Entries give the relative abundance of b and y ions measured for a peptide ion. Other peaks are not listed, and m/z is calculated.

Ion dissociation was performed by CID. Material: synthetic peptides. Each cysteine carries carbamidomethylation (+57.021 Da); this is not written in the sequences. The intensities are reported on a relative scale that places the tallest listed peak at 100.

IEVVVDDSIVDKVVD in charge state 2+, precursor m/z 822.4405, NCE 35
233.113 | 2% "y2"; 243.134 | 1% "b2";
332.182 | 1% "y3"; 342.202 | 3% "b3";
394.232 | 1% "y7++"; 441.271 | 5% "b4";
460.277 | 2% "y4"; 495.261 | 1% "y9++";
540.339 | 7% "b5"; 575.304 | 5% "y5";
602.309 | 1% "y11++"; 655.366 | 4% "b6";
656.853 | 66% "b12++"; 674.372 | 7% "y6";
701.377 | 2% "y13++"; 706.388 | 100% "b13++";
755.922 | 50% "b14++"; 770.393 | 6% "b7";
787.456 | 2% "y7"; 857.425 | 2% "b8";
874.488 | 2% "y8"; 970.509 | 6% "b9";
989.515 | 2% "y9"; 1069.578 | 10% "b10";
1104.542 | 4% "y10"; 1184.604 | 8% "b11";
1203.610 | 4% "y11"; 1302.679 | 2% "y12";
1312.699 | 20% "b12"; 1401.747 | 1% "y13";
1411.768 | 56% "b13"; 1510.836 | 1% "b14"

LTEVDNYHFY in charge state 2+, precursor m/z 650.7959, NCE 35
182.081 | 1% "y1"; 215.139 | 19% "b2";
329.150 | 13% "y2"; 344.182 | 17% "b3";
372.161 | 1% "y5++"; 429.674 | 2% "y6++";
443.250 | 18% "b4"; 466.208 | 29% "y3";
479.209 | 1% "y7++"; 486.725 | 4% "b8++";
543.730 | 17% "y8++"; 558.277 | 17% "b5";
560.259 | 25% "b9++"; 594.254 | 26% "y9++";
629.272 | 28% "y4"; 672.320 | 5% "b6";
743.315 | 35% "y5"; 835.383 | 5% "b7";
858.342 | 100% "y6"; 957.410 | 69% "y7";
972.442 | 12% "b8"; 1086.453 | 91% "y8";
1119.510 | 4% "b9"; 1187.500 | 11% "y9"

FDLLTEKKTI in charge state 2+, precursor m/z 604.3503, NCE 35
233.150 | 12% "y2"; 263.103 | 13% "b2";
360.219 | 4% "y6++"; 361.245 | 8% "y3";
376.187 | 32% "b3"; 416.761 | 9% "y7++";
424.232 | 1% "b7++"; 473.303 | 100% "y8++";
488.279 | 7% "b8++"; 489.271 | 26% "b4";
489.340 | 26% "y4"; 530.816 | 10% "y9++";
538.803 | 67% "b9++"; 590.318 | 4% "b5";
618.382 | 7% "y5"; 719.361 | 56% "b6";
719.430 | 56% "y6"; 832.514 | 22% "y7";
847.456 | 3% "b7"; 945.598 | 7% "y8";
975.551 | 41% "b8"; 1060.625 | 1% "y9";
1076.599 | 2% "b9"

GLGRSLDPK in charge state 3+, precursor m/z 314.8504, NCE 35
122.586 | 1% "y2++"; 147.113 | 1% "y1";
171.113 | 10% "b2"; 180.100 | 1% "y3++";
192.621 | 1% "b4++"; 228.134 | 1% "b3";
236.137 | 1% "b5++"; 244.166 | 46% "y2";
280.158 | 1% "y5++"; 292.679 | 2% "b6++";
350.193 | 100% "b7++"; 358.208 | 1% "y6++";
359.193 | 1% "y3"; 384.235 | 1% "b4";
386.719 | 90% "y7++"; 398.719 | 1% "b8++";
443.261 | 1% "y8++"; 471.267 | 1% "b5";
472.277 | 1% "y4"; 559.309 | 1% "y5";
584.352 | 1% "b6"; 699.378 | 1% "b7"

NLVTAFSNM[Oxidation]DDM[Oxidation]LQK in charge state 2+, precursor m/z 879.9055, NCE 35
275.171 | 5% "y2"; 327.203 | 21% "b3";
388.255 | 12% "y3"; 428.250 | 12% "b4";
499.287 | 14% "b5"; 535.291 | 9% "y4";
557.231 | 3% "y9++"; 630.765 | 12% "y10++";
646.356 | 31% "b6"; 650.318 | 16% "y5";
666.284 | 8% "y11++"; 716.808 | 30% "y12++";
733.388 | 20% "b7"; 765.345 | 28% "y6";
766.342 | 77% "y13++"; 912.380 | 19% "y7";
994.466 | 10% "b9"; 1026.423 | 46% "y8";
1109.493 | 9% "b10"; 1113.455 | 100% "y9";
1224.520 | 11% "b11"; 1260.524 | 75% "y10";
1331.561 | 34% "y11"; 1371.556 | 11% "b12";
1432.608 | 64% "y12"; 1484.640 | 15% "b13";
1531.677 | 5% "y13"; 1612.698 | 26% "b14"

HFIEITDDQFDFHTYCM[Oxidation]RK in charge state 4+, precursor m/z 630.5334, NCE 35
204.098 | 2% "y4+++"; 258.453 | 3% "y5+++";
264.134 | 2% "b4++"; 285.135 | 14% "b2";
292.135 | 1% "y6+++"; 303.214 | 7% "y2";
320.676 | 3% "b5++"; 371.200 | 27% "b6++";
386.844 | 7% "y8+++"; 387.175 | 7% "y5++";
398.219 | 11% "b3"; 425.187 | 9% "y9+++";
428.714 | 9% "b7++"; 437.699 | 3% "y6++";
450.249 | 7% "y3"; 474.209 | 11% "y10+++";
486.227 | 14% "b8++"; 506.229 | 13% "y7++";
527.261 | 48% "b4"; 549.248 | 18% "b13+++";
550.256 | 19% "b9++"; 555.238 | 30% "y12+++";
579.763 | 29% "y8++"; 593.580 | 49% "y13+++";
610.280 | 45% "y4"; 637.276 | 7% "y9++";
637.285 | 7% "b15+++"; 640.345 | 52% "b5";
690.628 | 5% "b16+++"; 710.810 | 100% "y10++";
739.640 | 7% "b17+++"; 741.393 | 29% "b6";
745.666 | 14% "y17+++"; 773.343 | 19% "y5";
774.840 | 34% "y11++"; 791.674 | 9% "b18+++";
794.689 | 15% "y18+++"; 823.368 | 36% "b13++";
832.353 | 68% "y12++"; 856.420 | 24% "b7";
873.892 | 14% "b14++"; 874.391 | 11% "y6";
889.867 | 82% "y13++"; 940.391 | 26% "y14++";
955.423 | 2% "b15++"; 971.447 | 10% "b8";
1011.450 | 2% "y7"; 1035.439 | 3% "b16++";
1061.454 | 5% "y16++"; 1099.505 | 4% "b9";
1108.956 | 1% "b17++"; 1158.518 | 1% "y8";
1420.614 | 1% "y10"

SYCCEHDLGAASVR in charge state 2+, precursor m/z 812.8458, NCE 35
251.103 | 2% "b2"; 274.187 | 2% "y2";
337.203 | 1% "y7++"; 361.219 | 11% "y3";
411.133 | 6% "b3"; 432.257 | 17% "y4";
463.246 | 5% "y9++"; 476.650 | 1% "b7++";
503.294 | 12% "y5"; 527.767 | 1% "y10++";
533.192 | 1% "b8++"; 560.315 | 61% "y6";
561.703 | 9% "b9++"; 571.164 | 2% "b4";
597.221 | 1% "b10++"; 607.783 | 13% "y11++";
673.399 | 70% "y7"; 676.256 | 1% "b12++";
687.798 | 100% "y12++"; 700.207 | 4% "b5";
725.790 | 1% "b13++"; 769.330 | 13% "y13++";
788.426 | 62% "y8"; 837.265 | 20% "b6";
925.485 | 72% "y9"; 952.292 | 50% "b7";
1054.528 | 33% "y10"; 1065.376 | 31% "b8";
1122.398 | 10% "b9"; 1193.435 | 15% "b10";
1214.558 | 29% "y11"; 1264.472 | 15% "b11";
1351.504 | 3% "b12"; 1374.589 | 7% "y12";
1450.573 | 5% "b13"

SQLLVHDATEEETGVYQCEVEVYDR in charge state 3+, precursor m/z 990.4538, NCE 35
290.146 | 6% "y2"; 329.182 | 3% "b3";
341.164 | 2% "y5++"; 390.698 | 1% "y6++";
397.214 | 1% "b7++"; 442.266 | 2% "b4";
453.209 | 41% "y3"; 455.219 | 2% "y7++";
483.256 | 1% "b9++"; 535.235 | 2% "y8++";
541.334 | 3% "b5"; 547.777 | 2% "b10++";
552.278 | 25% "y4"; 599.264 | 6% "y9++";
612.299 | 3% "b11++"; 676.820 | 8% "b12++";
678.393 | 4% "b6"; 680.796 | 16% "y10++";
681.320 | 58% "y5"; 727.344 | 9% "b13++";
730.330 | 7% "y11++"; 755.855 | 10% "b14++";
780.389 | 15% "y6"; 793.420 | 5% "b7";
805.389 | 24% "b15++"; 809.364 | 14% "y13++";
864.457 | 10% "b8"; 873.886 | 9% "y14++";
886.921 | 27% "b16++"; 909.431 | 23% "y7";
938.407 | 10% "y15++"; 950.950 | 23% "b17++";
965.505 | 11% "b9"; 1030.965 | 9% "b18++";
1053.452 | 7% "y17++"; 1069.462 | 58% "y8";
1088.971 | 4% "y18++"; 1094.548 | 17% "b10";
1095.486 | 15% "b19++"; 1145.021 | 47% "b20++";
1146.484 | 4% "y19++"; 1197.521 | 48% "y9";
1209.542 | 60% "b21++"; 1215.014 | 1% "y20++";
1223.590 | 11% "b11"; 1259.076 | 100% "b22++";
1264.548 | 8% "y21++"; 1340.608 | 38% "b23++";
1352.633 | 14% "b12"; 1360.584 | 83% "y10";
1377.632 | 21% "y23++"; 1398.121 | 8% "b24++";
1441.661 | 2% "y24++"; 1453.681 | 8% "b13";
1459.652 | 7% "y11"; 1510.702 | 4% "b14";
1516.674 | 7% "y12"; 1609.770 | 22% "b15";
1617.721 | 3% "y13"; 1746.764 | 1% "y14";
1772.834 | 5% "b16"; 1900.892 | 1% "b17"

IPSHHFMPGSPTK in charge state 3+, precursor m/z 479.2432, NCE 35
147.113 | 1% "y1"; 173.110 | 1% "y3++";
211.144 | 2% "b2"; 218.121 | 1% "b4++";
245.137 | 1% "y5++"; 248.160 | 1% "y2";
286.651 | 1% "b5++"; 293.663 | 15% "y6++";
298.176 | 1% "b3"; 345.213 | 1% "y3";
359.184 | 2% "y7++"; 360.185 | 8% "b6++";
425.705 | 29% "b7++"; 432.245 | 1% "y4";
432.718 | 1% "y8++"; 435.235 | 4% "b4";
474.231 | 1% "b8++"; 489.267 | 3% "y5";
501.247 | 4% "y9++"; 502.742 | 1% "b9++";
546.258 | 1% "b10++"; 569.777 | 3% "y10++";
572.294 | 3% "b5"; 586.320 | 49% "y6";
613.293 | 14% "y11++"; 645.308 | 3% "b12++";
661.819 | 100% "y12++"; 717.360 | 5% "y7";
719.362 | 3% "b6"; 850.403 | 6% "b7";
864.428 | 1% "y8"; 947.456 | 1% "b8";
1001.487 | 2% "y9"; 1004.477 | 1% "b9";
1091.509 | 1% "b10"

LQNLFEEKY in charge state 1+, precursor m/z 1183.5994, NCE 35
356.193 | 14% "b3"; 439.219 | 10% "y3";
469.277 | 33% "b4"; 568.261 | 25% "y4";
616.345 | 38% "b5"; 715.330 | 56% "y5";
745.388 | 56% "b6"; 828.414 | 33% "y6";
874.430 | 100% "b7"; 942.457 | 79% "y7";
1002.525 | 72% "b8"; 1070.515 | 4% "y8"

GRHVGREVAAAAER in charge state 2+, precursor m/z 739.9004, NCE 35
375.199 | 1% "y3"; 396.715 | 2% "b7++";
450.257 | 1% "b4"; 481.768 | 3% "b9++";
486.765 | 3% "y9++"; 507.279 | 3% "b5";
515.275 | 2% "y10++"; 517.273 | 7% "y5";
517.286 | 7% "b10++"; 588.310 | 14% "y6";
588.323 | 14% "b12++"; 633.339 | 37% "y12++";
652.845 | 100% "b13++"; 663.380 | 63% "b6";
687.378 | 30% "y7"; 711.390 | 10% "y13++";
792.422 | 5% "b7"; 816.421 | 21% "y8";
891.491 | 3% "b8"; 972.522 | 4% "y9";
1029.544 | 2% "y10"; 1175.639 | 20% "b12";
1265.671 | 4% "y12"; 1304.682 | 76% "b13"

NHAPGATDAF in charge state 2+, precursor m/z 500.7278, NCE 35
166.086 | 19% "y1"; 237.123 | 7% "y2";
239.114 | 1% "b5++"; 252.109 | 2% "b2";
323.146 | 5% "b3"; 325.156 | 2% "b7++";
352.150 | 5% "y3"; 382.670 | 19% "b8++";
418.188 | 100% "b9++"; 453.198 | 7% "y4";
477.220 | 8% "b5"; 524.235 | 1% "y5";
548.258 | 15% "b6"; 581.257 | 1% "y6";
649.305 | 9% "b7"; 678.309 | 4% "y7";
749.346 | 1% "y8"; 764.332 | 14% "b8";
835.369 | 46% "b9"; 886.405 | 1% "y9"

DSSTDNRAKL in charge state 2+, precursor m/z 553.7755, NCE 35
203.066 | 5% "b2"; 260.197 | 6% "y2";
290.098 | 2% "b3"; 301.193 | 1% "y5++";
331.234 | 2% "y3"; 391.146 | 2% "b4";
409.230 | 4% "y7++"; 424.181 | 4% "b8++";
452.746 | 15% "y8++"; 496.262 | 100% "y9++";
506.173 | 8% "b5"; 601.378 | 19% "y5";
620.216 | 1% "b6"; 716.405 | 21% "y6";
776.317 | 4% "b7"; 817.453 | 5% "y7";
847.354 | 22% "b8"; 904.485 | 5% "y8";
975.449 | 4% "b9"; 991.517 | 1% "y9"